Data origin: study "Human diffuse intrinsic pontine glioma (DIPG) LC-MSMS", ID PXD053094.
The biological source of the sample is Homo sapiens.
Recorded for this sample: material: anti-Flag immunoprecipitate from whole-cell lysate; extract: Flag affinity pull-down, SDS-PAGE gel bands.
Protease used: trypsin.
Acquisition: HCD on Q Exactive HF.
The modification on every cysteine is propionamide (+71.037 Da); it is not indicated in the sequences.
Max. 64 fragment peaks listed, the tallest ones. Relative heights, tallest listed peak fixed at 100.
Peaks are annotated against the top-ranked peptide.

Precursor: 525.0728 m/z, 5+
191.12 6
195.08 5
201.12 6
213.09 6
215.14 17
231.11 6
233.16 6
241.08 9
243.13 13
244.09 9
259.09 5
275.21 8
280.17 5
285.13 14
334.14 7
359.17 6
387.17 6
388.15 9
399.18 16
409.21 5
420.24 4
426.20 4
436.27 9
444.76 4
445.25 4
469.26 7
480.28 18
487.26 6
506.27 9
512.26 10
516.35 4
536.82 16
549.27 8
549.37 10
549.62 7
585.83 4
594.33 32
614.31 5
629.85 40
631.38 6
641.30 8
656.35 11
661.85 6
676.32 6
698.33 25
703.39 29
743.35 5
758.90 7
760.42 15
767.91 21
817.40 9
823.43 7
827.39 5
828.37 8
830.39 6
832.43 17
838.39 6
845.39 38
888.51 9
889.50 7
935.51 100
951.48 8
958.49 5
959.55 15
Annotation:
275.21,y2 +KK
516.35,y4 +QI
631.38,y5 +D
760.42,y6 +E
888.51,y7 +K
444.76,y7++
959.55,y8 +A
480.28,y8++
536.82,y9++ +I
594.33,y10++ +D
629.85,y11++ +A
420.24,y11+++
703.39,y12++ +F
469.26,y12+++
767.91,y13++ +E
832.43,y14++ +E
285.13,b2 +FH
399.18,b3 +N
512.26,b4 +L
641.30,b5 +E
698.33,b6 +G
845.39,b7 +F
958.49,b8 +L
585.83,y10-NH3++
758.90,y13-H2O++
823.43,y14-H2O++
827.39,b7-H2O
828.37,b7-NH3
817.40,a7
215.14,internal LE-CO
243.13,internal LE
244.09,internal DQ
334.14,internal EGF
Assignment: FHNLEGFLEEFADIAKEDQIKK, probability 99%
PTMs: none
Chemical formula: C120H181N29O37
Calculated mass: 2620.3173 Da
Intensity explained: 60%
Taxon: Homo sapiens
Measured neutral mass: 2620.328 Da